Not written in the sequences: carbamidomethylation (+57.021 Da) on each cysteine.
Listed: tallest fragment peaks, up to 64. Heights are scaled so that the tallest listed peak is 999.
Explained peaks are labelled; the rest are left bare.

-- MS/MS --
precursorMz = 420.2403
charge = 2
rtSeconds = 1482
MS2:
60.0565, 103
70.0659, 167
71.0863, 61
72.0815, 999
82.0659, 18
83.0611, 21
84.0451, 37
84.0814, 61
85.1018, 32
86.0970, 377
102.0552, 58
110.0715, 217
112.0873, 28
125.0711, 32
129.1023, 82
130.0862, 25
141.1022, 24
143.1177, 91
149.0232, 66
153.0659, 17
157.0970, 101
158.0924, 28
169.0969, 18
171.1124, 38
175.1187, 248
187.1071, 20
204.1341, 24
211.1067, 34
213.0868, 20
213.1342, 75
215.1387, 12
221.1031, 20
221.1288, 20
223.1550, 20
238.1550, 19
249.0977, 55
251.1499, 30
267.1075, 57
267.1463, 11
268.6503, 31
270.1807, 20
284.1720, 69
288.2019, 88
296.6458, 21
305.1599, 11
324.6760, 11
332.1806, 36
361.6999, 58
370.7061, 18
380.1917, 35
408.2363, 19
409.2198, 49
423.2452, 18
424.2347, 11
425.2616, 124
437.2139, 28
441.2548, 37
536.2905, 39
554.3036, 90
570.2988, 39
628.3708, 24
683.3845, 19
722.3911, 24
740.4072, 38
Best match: unknown

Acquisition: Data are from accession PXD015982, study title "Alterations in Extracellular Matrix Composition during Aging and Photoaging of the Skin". The sample was obtained from Homo sapiens. The proteins were cleaved with trypsin. Instrument | LTQ Orbitrap Velos.